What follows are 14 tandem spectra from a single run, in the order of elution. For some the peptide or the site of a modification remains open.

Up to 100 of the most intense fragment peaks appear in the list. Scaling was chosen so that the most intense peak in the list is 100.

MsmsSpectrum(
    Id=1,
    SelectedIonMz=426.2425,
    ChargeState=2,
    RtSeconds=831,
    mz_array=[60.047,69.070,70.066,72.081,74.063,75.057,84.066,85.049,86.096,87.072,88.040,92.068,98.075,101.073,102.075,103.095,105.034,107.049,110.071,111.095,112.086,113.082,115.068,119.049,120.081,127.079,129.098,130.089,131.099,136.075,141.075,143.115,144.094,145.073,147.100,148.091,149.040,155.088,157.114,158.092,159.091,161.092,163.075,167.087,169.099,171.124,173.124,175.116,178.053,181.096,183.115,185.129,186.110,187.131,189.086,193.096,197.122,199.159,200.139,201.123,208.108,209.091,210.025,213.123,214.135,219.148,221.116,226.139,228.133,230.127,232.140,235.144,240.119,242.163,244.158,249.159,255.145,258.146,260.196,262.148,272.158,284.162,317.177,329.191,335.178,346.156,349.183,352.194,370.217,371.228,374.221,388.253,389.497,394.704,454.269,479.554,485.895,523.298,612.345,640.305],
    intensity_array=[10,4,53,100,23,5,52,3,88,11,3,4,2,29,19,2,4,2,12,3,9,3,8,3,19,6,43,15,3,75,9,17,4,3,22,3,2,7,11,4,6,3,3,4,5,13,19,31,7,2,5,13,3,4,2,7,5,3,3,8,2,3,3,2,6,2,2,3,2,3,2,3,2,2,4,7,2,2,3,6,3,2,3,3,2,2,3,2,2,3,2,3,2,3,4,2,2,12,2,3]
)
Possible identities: {"SLQPPPGR": "very weak, 35%", "anything else": "moderate, 65%"}
Annotated peaks: 70.066 [imm. P]; 86.096 [imm. L/I]; 112.086 [imm. R-NH3]; 158.092 [y1-NH3]; 175.116 [y1]; 183.115 [b2-H2O]; 201.123 [b2]; 232.140 [y2]; 329.191 [y3]; 349.183 [PPPG internal]; 523.298 [y5]

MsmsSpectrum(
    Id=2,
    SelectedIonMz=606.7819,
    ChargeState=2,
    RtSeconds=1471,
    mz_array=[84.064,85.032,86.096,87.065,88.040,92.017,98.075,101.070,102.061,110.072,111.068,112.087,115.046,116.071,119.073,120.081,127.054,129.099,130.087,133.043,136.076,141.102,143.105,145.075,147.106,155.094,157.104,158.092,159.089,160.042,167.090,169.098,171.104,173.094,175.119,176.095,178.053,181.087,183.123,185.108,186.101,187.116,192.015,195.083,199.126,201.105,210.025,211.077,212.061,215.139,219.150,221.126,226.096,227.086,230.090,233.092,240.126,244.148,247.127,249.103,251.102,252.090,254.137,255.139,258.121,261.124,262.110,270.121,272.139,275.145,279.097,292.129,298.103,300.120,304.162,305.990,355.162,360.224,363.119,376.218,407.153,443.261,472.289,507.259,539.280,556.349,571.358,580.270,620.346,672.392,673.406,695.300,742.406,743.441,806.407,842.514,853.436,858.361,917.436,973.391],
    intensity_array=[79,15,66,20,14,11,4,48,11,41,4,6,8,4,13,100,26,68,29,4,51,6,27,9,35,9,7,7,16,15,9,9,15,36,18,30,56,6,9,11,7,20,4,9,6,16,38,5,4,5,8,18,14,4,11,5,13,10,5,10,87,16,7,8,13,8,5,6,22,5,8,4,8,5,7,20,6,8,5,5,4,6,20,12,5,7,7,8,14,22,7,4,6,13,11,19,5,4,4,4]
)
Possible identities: {"DYQE(+57.02)LM(+15.99)NVK": "moderate, 70%", "anything else": "very weak, 30%"}
Annotated peaks: 86.096 [imm. L/I]; 88.040 [a1]; 101.070 [imm. Q]; 130.087 [y1-NH3]; 136.076 [imm. Y]; 251.102 [a2]; 279.097 [b2]; 360.224 [y3]; 407.153 [b3]; 443.261 [y4-CH4SO]; 507.259 [y4]; 556.349 [y5-CH4SO]; 620.346 [y5]; 742.406 [y6-CH4SO]; 806.407 [y6]; 917.436 [y7-NH3]

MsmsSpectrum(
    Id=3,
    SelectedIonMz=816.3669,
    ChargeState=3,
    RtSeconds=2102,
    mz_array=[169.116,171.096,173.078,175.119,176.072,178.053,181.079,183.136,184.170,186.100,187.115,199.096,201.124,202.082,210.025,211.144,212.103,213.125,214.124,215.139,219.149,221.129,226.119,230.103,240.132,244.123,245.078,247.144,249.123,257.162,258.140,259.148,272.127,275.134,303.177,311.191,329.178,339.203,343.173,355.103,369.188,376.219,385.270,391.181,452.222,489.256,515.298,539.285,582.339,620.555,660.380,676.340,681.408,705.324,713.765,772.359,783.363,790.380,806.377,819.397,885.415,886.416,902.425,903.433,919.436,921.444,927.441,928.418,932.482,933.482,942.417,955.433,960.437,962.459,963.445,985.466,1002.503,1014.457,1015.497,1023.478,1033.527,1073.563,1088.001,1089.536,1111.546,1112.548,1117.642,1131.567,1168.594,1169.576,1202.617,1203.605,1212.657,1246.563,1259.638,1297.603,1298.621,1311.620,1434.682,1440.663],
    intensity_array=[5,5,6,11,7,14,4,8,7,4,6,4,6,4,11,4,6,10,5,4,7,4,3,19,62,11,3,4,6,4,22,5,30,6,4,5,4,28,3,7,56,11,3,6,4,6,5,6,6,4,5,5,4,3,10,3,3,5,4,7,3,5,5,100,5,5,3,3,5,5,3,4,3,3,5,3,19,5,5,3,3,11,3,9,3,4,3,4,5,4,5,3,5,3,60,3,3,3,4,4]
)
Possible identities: {"GDVFTC(+57.02)SVM(+15.99)HE(+57.02)ALHNHYTQK": "very weak, 15%", "GDVFTC(+57.02)SVM(+15.99)H(+57.02)EALHNHYTQK": "very weak, 15%", "anything else": "moderate, 70%"}
The fragments leave the site open.
Annotated peaks for the first candidate: 257.162 [y2-H2O]; 258.140 [y2-NH3]; 272.127 [b3]; 376.219 [y3]; 539.285 [y4]; 676.340 [y5]; 772.359 [y6-H2O]; 790.380 [y6]; 927.441 [y7]; 955.433 [y15-H2O^2+]; 1111.546 [y9]; 1297.603 [y10]; 1434.682 [y11]

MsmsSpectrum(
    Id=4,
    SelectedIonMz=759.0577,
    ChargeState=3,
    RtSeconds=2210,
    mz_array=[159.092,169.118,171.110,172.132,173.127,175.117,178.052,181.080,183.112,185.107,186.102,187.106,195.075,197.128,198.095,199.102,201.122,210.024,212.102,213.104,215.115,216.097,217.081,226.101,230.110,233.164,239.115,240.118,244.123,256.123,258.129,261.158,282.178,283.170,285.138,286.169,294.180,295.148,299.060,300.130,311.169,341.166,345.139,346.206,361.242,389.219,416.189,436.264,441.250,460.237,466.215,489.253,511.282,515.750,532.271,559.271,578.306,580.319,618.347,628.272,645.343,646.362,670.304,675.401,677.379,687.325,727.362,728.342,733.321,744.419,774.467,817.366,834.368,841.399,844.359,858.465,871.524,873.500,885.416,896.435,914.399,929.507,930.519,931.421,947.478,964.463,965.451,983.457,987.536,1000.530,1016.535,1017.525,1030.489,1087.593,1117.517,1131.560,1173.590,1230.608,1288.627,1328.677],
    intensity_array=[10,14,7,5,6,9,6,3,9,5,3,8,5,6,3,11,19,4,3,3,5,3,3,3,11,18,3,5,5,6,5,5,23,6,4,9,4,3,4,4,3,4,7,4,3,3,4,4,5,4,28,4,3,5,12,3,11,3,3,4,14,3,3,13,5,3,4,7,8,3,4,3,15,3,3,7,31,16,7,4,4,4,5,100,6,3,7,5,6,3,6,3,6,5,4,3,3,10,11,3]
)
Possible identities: {"(+43.01)-DVVM(+15.99)TQTPASVSEPVGGTVTIK": "weak, 40%", "anything else": "weak, 60%"}
Annotated peaks: 216.097 [GGT internal]; 230.110 [a2]; 311.169 [PVGG internal]; 361.242 [y3]; 436.264 [y9^2+]; 511.282 [PVGGTV internal]; 675.401 [y7]; 733.321 [b6]; 774.467 [y8]; 834.368 [b7]; 871.524 [y9]; 914.399 [b8-NH3]; 931.421 [b8]; 1000.530 [y20-H2O^2+]; 1087.593 [y11]

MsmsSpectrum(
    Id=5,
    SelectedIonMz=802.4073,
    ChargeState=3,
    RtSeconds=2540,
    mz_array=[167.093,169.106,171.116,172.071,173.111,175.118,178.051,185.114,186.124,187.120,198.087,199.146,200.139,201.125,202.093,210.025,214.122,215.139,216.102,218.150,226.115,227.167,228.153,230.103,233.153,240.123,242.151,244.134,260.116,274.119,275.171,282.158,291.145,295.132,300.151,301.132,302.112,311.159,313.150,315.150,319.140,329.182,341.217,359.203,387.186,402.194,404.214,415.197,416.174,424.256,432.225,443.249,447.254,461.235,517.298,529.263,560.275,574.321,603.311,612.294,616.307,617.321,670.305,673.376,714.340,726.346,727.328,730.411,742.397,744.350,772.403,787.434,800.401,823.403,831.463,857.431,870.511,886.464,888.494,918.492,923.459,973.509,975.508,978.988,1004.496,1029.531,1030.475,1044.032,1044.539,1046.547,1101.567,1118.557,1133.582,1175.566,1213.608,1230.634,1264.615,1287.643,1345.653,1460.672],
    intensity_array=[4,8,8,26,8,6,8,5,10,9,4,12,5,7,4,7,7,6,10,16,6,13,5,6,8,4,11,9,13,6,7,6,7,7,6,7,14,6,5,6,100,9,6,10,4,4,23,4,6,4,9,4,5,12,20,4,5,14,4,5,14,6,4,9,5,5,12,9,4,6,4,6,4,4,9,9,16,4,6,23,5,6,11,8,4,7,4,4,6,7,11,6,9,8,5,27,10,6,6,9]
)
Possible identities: {"NGFIQSLKD(+57.02)DPSQSTNVLGEAK": "weak, 40%", "NGFIQSLK(+57.02)DDPSQSTNVLGEAK": "very weak, 20%", "NGFIQSLKDD(+57.02)PSQSTNVLGEAK": "very weak, 15%", "anything else": "very weak, 25%"}
The fragments leave the site open.
Annotated peaks for the first candidate: 172.071 [b2]; 200.139 [y2-H2O]; 201.125 [y2-NH3]; 218.150 [y2]; 242.151 [IQ internal]; 291.145 [a3]; 301.132 [b3-H2O]; 302.112 [b3-NH3]; 313.150 [PSQ internal]; 319.140 [b3]; 329.182 [y3-H2O]; 387.186 [y4-NH3]; 404.214 [y4]; 415.197 [b4-NH3]; 416.174 [KD(+57.02)D internal]; 432.225 [b4]; 517.298 [y5]; 529.263 [LKD(+57.02)D internal]; 560.275 [b5]; 730.411 [y7]; 742.397 [b7-H2O]; 744.350 [b13^2+]; 823.403 [y15^2+]; 831.463 [y8]; 888.494 [b8]; 918.492 [y9]; 923.459 [y17^2+]; 978.988 [y18-NH3^2+]; 1029.531 [y10-NH3]; 1044.032 [y19^2+]; 1044.539 [y19^2+ isotope]; 1046.547 [y10]; 1133.582 [y11]; 1175.566 [b10]; 1213.608 [y12-NH3]; 1230.634 [y12]; 1345.653 [y13]

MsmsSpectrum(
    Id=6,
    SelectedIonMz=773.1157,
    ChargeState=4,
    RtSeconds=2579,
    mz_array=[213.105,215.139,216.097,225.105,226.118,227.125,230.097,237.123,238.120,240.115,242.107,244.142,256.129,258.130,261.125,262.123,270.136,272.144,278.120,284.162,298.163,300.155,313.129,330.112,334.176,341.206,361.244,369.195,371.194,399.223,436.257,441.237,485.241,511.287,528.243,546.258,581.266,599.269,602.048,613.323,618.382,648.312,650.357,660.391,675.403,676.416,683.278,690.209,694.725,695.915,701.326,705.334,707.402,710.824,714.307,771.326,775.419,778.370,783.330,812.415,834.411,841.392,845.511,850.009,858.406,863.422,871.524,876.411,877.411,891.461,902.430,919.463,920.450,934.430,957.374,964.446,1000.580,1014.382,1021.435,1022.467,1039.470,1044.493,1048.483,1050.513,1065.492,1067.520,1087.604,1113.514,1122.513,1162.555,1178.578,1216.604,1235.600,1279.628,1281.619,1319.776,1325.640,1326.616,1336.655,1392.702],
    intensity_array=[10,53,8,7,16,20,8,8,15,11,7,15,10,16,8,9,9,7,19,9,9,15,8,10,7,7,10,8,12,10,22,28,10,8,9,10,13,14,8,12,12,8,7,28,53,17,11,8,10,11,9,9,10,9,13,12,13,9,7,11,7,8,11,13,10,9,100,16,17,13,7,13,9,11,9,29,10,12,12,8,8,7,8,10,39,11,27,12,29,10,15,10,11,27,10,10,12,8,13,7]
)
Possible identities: not identified

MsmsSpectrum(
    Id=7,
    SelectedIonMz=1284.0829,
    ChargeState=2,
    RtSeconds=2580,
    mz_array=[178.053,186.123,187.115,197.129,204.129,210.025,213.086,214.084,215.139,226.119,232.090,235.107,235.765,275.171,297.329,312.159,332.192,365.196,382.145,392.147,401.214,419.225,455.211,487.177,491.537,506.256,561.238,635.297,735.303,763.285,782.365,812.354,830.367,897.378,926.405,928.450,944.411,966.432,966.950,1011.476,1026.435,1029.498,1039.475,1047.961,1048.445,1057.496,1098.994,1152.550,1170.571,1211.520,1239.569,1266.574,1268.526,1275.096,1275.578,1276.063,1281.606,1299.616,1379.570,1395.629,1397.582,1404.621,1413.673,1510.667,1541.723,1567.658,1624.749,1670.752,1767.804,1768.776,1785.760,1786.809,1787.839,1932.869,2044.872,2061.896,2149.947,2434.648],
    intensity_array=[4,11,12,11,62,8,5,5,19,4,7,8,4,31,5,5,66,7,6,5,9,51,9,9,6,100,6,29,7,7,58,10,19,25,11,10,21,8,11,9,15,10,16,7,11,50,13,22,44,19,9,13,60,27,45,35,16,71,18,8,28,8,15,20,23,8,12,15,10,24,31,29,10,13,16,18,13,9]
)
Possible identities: no reliable match

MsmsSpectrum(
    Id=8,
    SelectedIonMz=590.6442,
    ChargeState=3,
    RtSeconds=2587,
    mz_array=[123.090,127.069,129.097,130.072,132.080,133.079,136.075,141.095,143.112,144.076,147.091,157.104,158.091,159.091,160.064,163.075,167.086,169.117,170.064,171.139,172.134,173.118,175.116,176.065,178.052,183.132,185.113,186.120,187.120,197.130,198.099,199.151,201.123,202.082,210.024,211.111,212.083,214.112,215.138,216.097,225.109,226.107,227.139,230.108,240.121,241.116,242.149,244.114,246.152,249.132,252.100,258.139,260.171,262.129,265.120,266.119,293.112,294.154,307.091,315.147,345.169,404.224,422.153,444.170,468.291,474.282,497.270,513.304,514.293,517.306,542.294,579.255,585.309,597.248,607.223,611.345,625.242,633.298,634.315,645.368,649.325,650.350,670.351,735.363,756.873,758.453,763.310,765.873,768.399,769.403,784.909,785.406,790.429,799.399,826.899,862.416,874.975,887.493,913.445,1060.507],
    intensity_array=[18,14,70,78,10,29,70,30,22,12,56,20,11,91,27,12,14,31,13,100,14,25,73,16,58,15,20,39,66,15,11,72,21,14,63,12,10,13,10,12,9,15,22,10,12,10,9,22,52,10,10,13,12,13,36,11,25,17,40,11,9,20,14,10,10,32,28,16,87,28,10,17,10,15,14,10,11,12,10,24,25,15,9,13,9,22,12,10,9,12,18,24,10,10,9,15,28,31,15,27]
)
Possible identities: {"(+57.02)-KTLNPVFNEQFTFK": "very weak, 30%", "K(+57.02)TLNPVFNEQFTFK": "very weak, 10%", "anything else": "weak, 60%"}
The fragments leave the site open.
Annotated peaks for the first candidate: 186.120 [b1]; 497.270 [b4-NH3]; 514.293 [b4]; 542.294 [y4]; 611.345 [b5]; 670.351 [y5]; 799.399 [y6]; 913.445 [y7]; 1060.507 [y8]

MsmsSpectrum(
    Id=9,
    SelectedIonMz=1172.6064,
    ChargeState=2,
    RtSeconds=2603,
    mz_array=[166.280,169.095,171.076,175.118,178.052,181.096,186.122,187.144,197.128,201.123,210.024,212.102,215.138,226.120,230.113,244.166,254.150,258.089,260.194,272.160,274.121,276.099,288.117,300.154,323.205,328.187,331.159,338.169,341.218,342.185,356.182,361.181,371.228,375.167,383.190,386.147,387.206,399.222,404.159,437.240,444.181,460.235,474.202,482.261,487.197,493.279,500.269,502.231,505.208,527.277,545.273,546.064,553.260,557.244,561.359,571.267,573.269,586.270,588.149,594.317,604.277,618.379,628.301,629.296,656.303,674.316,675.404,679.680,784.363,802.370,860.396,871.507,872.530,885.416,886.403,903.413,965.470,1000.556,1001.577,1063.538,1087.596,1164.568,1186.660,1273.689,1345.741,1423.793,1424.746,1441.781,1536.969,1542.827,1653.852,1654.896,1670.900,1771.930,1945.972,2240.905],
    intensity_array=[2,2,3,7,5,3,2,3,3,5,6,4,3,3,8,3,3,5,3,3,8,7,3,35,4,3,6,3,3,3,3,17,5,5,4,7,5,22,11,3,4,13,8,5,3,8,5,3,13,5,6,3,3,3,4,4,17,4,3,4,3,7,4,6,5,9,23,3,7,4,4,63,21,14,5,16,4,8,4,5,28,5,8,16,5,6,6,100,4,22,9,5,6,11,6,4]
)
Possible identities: unassigned

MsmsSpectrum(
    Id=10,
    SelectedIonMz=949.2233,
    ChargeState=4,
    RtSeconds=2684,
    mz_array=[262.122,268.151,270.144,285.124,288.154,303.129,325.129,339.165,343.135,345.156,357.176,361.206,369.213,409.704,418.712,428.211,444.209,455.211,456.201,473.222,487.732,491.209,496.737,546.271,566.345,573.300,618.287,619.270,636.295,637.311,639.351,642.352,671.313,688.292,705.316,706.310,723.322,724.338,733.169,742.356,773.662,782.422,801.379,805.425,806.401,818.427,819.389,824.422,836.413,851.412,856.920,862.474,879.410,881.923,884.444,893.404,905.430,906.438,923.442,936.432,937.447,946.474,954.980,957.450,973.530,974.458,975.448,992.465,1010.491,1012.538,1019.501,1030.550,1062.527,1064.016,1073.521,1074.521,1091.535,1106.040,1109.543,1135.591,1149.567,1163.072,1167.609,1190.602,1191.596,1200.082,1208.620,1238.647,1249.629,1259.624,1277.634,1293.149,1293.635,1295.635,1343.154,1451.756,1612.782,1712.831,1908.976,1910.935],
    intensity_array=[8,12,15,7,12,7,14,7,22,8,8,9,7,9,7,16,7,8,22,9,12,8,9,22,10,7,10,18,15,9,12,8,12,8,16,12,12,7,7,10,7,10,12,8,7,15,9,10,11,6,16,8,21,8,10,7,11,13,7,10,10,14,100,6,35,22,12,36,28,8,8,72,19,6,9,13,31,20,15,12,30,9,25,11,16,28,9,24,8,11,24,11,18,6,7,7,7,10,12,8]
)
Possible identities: unknown

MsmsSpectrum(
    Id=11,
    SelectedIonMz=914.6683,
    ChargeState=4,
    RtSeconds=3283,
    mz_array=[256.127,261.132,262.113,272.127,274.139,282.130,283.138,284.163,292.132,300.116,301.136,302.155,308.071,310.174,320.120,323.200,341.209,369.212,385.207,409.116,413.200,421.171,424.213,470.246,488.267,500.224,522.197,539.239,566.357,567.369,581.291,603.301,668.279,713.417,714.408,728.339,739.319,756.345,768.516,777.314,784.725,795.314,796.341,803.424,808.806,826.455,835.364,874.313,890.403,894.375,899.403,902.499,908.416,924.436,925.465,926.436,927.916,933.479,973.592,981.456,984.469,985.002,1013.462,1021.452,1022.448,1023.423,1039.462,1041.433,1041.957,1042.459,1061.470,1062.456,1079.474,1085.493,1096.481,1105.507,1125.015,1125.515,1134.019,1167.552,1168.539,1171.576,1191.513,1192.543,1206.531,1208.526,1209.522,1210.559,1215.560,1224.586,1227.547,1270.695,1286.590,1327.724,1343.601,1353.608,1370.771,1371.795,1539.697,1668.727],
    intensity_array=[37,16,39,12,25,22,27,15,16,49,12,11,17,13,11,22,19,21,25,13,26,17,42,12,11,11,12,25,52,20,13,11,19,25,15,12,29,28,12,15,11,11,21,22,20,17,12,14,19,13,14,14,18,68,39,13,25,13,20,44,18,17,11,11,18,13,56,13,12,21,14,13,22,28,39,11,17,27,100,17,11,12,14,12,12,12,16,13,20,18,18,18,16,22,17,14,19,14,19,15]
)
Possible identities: {"SVSLTC(+57.02)M(+15.99)INGFYPSDISVEWEK(+58.01)NGKAEDNYK": "weak, 50%", "SVSLTC(+57.02)M(+15.99)INGFYPSDISVEWEKNGK(+58.01)AEDNYK": "very weak, 20%", "anything else": "very weak, 30%"}
The fragments leave the site open.
Annotated peaks for the first candidate: 256.127 [b3-H2O]; 274.139 [b3]; 300.116 [PSD internal]; 310.174 [y2]; 369.212 [b4-H2O]; 409.116 [TC(+57.02)M(+15.99) internal]; 413.200 [PSDI internal]; 424.213 [y3]; 488.267 [b5]; 522.197 [LTC(+57.02)M(+15.99) internal]; 539.239 [y4]; 668.279 [y5]; 739.319 [y6]; 756.345 [y19^3+]; 777.314 [b7-H2O]; 890.403 [b8-H2O]; 908.416 [b8]; 924.436 [y8]; 927.916 [y15^2+]; 984.469 [y16^2+]; 1021.452 [y9-NH3]; 1022.448 [b9]; 1041.957 [y17^2+]; 1042.459 [y17^2+ isotope]; 1061.470 [b10-H2O]; 1062.456 [b10-NH3]; 1079.474 [b10]; 1085.493 [y18^2+]; 1125.015 [y19-H2O^2+]; 1125.515 [y19-NH3^2+]; 1134.019 [y19^2+]; 1206.531 [y20-H2O^2+]; 1208.526 [b11-H2O]; 1209.522 [b11-NH3]; 1215.560 [y20^2+]; 1224.586 [y10]; 1353.608 [y11]; 1539.697 [y12]; 1668.727 [y13]

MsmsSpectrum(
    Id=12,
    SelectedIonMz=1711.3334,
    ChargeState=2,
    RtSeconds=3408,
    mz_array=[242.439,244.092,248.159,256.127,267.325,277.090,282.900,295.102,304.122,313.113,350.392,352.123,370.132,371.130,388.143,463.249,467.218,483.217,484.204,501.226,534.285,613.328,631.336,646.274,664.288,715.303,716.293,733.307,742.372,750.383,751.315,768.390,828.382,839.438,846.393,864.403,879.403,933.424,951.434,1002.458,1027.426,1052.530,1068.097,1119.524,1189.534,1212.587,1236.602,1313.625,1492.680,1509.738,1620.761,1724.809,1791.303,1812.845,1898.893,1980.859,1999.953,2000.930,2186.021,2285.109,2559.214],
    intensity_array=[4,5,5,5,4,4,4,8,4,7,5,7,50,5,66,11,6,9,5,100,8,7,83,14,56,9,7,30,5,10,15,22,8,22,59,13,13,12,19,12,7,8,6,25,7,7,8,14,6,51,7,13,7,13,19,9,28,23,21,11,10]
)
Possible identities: {"(+27.99)-QSSGLYSLSSVVSVTSSSQPVTC(+57.02)NVAHPATNTK": "strong, 90%"}
Annotated peaks: 244.092 [b2]; 248.159 [y2]; 313.113 [b3-H2O]; 370.132 [b4-H2O]; 388.143 [b4]; 463.249 [y4]; 483.217 [b5-H2O]; 484.204 [b5-NH3]; 501.226 [b5]; 534.285 [y5]; 613.328 [y6-H2O]; 631.336 [y6]; 646.274 [b6-H2O]; 664.288 [b6]; 733.307 [b7-H2O]; 750.383 [y7-H2O]; 751.315 [b7]; 768.390 [y7]; 839.438 [y8]; 846.393 [b8-H2O]; 864.403 [b8]; 933.424 [b9-H2O]; 951.434 [b9]; 1052.530 [y10]; 1119.524 [b11-H2O]; 1212.587 [y11]; 1236.602 [b12]; 1313.625 [y12]; 1509.738 [y14]; 1620.761 [y15-NH3]; 1724.809 [y16]; 1898.893 [y18]; 1999.953 [y19]; 2186.021 [y21]; 2285.109 [y22]

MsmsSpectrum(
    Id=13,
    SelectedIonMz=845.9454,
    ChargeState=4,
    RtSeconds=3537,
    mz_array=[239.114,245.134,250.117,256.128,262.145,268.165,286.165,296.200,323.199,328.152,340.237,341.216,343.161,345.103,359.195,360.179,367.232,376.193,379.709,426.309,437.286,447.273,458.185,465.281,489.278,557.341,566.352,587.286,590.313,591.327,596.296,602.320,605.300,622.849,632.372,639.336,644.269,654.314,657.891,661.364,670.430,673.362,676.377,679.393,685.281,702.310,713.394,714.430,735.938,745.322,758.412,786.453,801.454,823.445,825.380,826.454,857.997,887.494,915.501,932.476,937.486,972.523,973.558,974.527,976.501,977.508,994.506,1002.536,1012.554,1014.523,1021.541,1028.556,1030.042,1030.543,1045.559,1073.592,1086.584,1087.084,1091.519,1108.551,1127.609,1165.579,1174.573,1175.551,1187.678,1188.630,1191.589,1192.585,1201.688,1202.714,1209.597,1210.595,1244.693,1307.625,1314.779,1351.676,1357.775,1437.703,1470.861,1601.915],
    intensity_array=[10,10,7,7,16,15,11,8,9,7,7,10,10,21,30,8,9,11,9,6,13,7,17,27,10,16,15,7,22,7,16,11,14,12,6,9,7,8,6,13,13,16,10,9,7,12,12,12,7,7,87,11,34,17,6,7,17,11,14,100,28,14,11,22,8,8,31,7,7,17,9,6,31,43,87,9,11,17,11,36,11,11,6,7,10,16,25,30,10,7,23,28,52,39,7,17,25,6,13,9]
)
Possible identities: {"IITHPNFNGNTLDNDIMLIKLSSP(+15.99)ARLNSR": "weak, 40%", "IITHPNFNGNTLDNDIM(+15.99)LIKLSSPARLNSR": "very weak, 30%", "anything else": "very weak, 30%"}
The fragments leave the site open.
Annotated peaks for the first candidate: 239.114 [TH internal]; 323.199 [y5^2+]; 343.161 [LDN internal]; 345.103 [DND internal]; 376.193 [y3]; 437.286 [a4]; 447.273 [b4-H2O]; 458.185 [LDND internal]; 465.281 [b4]; 489.278 [y4]; 596.296 [b11-H2O^2+]; 605.300 [b11^2+]; 622.849 [y11^2+]; 676.377 [b6]; 679.393 [y12^2+]; 735.938 [y13^2+]; 758.412 [y20^3+]; 801.454 [y14^2+]; 823.445 [b7]; 825.380 [b15-NH3^2+]; 857.997 [y15^2+]; 915.501 [y16^2+]; 937.486 [b8]; 972.523 [y17^2+]; 976.501 [b9-H2O]; 977.508 [b9-H2O isotope]; 994.506 [b9]; 1002.536 [b27^3+]; 1021.541 [y18-NH3^2+]; 1030.042 [y18^2+]; 1030.543 [y18^2+ isotope]; 1086.584 [y19^2+]; 1087.084 [y19^2+ isotope]; 1091.519 [b10-NH3]; 1108.551 [b10]; 1191.589 [b11-H2O]; 1192.585 [b11-NH3]; 1209.597 [b11]; 1210.595 [b11 isotope]; 1244.693 [y11]; 1357.775 [y12]; 1437.703 [b13]; 1470.861 [y13]; 1601.915 [y14]

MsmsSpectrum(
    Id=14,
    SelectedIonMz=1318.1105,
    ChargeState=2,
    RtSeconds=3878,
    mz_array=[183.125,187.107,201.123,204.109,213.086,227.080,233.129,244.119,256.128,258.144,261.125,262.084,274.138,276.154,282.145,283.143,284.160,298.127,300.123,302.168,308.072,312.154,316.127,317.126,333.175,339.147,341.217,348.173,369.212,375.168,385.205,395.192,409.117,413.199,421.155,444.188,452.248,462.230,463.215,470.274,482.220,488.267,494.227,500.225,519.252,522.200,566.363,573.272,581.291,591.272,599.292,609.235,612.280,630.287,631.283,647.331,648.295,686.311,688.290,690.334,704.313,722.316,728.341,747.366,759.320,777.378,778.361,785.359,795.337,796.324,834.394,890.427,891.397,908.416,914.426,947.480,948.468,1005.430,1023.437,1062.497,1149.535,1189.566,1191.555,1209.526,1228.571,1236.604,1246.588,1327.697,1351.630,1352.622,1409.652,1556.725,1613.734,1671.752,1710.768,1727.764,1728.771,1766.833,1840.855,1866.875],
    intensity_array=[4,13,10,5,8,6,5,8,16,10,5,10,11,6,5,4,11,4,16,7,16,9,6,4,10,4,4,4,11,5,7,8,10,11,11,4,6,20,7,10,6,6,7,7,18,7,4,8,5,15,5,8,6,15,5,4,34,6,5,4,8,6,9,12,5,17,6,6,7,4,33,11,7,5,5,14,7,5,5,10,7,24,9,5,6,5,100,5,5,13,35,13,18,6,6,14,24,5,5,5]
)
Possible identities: {"SVSLTC(+57.02)M(+15.99)INGFYPSDISVE(+57.02)WEK": "weak, 45%", "SVSLTC(+57.02)M(+15.99)INGFYPSDISVEWE(+57.02)K": "very weak, 5%", "anything else": "weak, 50%"}
The fragments leave the site open.
Annotated peaks for the first candidate: 187.107 [b2]; 201.123 [SL internal]; 233.129 [M(+15.99)I-CO internal]; 256.128 [b3-H2O]; 258.144 [y2-H2O]; 261.125 [M(+15.99)I internal]; 262.084 [TC(+57.02) internal]; 274.138 [b3]; 276.154 [y2]; 284.160 [SLT-H2O internal]; 302.168 [SLT internal]; 308.072 [C(+57.02)M(+15.99) internal]; 316.127 [WE internal]; 369.212 [b4-H2O]; 375.168 [LTC(+57.02) internal]; 409.117 [TC(+57.02)M(+15.99) internal]; 413.199 [PSDI internal]; 421.155 [C(+57.02)M(+15.99)I internal]; 462.230 [y3]; 488.267 [b5]; 522.200 [LTC(+57.02)M(+15.99) internal]; 630.287 [b6-H2O]; 648.295 [b6]; 747.366 [y5]; 795.337 [b7]; 834.394 [y6]; 908.416 [b8]; 947.480 [y7]; 1005.430 [b9-NH3]; 1062.497 [y8]; 1149.535 [y9]; 1209.526 [b11-NH3]; 1228.571 [y10-H2O]; 1246.588 [y10]; 1409.652 [y11]; 1556.725 [y12]; 1613.734 [y13]; 1710.768 [y14-NH3]; 1727.764 [y14]; 1728.771 [y14 isotope]; 1840.855 [y15]

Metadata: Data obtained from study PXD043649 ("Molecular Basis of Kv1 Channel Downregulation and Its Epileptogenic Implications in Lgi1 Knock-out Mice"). The sample was sourced from Mus musculus. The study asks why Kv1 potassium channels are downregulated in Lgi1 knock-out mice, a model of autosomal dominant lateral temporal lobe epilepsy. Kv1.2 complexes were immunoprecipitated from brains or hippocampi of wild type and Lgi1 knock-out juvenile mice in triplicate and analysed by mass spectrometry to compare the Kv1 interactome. Sample details: extract: anti-Kv1.2 immunoprecipitate (CHAPS-solubilised). Proteolysis was carried out with trypsin. Acquisition was done on Q Exactive.